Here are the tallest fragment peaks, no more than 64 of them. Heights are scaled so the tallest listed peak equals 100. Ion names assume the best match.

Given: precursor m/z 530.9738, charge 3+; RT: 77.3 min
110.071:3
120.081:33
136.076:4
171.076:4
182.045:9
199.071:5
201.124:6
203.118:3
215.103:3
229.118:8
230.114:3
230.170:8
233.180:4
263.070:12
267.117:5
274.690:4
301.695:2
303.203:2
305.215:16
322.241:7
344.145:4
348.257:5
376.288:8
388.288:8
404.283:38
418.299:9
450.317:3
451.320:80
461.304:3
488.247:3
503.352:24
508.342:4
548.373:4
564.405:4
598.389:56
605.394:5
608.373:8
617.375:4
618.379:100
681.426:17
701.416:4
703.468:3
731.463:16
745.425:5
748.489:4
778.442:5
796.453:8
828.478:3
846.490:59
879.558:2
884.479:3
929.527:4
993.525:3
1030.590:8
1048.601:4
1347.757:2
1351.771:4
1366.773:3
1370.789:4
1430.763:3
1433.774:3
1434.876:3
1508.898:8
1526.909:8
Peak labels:
imm F	120.081
int(DL-CO)	201.124
int(VD)	215.103
int(DL)	229.118
int(DM(+15.99))	263.070
intact tag	305.215
int(DLD)	344.145
a1	376.288
b1	404.283
y1	451.320
b2	503.352
y2	598.389
b3	618.379
y3-CH4SO	681.426
a4	703.468
b4	731.463
y3	745.425
y4-CH4SO	796.453
b5-H2O	828.478
b5	846.490
b6-CH4SO	929.527
b6	993.525
Candidate sequences: {"(+304.21)-VVDLDM(+15.99)FK(+304.21)": 0.99}
Monoisotopic mass: 1589.8984 Da | Mass error: +0.7 ppm | Explained intensity: 72% | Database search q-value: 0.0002 | From protein: Prolyl endopeptidase-like (Prepl, Q5HZA6) | Residues: 348-355 | Taxon: Rattus norvegicus | Stretches of unproven order: none

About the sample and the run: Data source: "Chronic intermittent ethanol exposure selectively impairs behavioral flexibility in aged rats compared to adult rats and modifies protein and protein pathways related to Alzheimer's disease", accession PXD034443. The sample was sourced from Rattus norvegicus. Sample details: material: hippocampus; time: aged (70 weeks old at start); tmt mix: ethanol gavage and water gavage rats; fraction: 7. Enzyme: trypsin. Spectra from Q Exactive HF.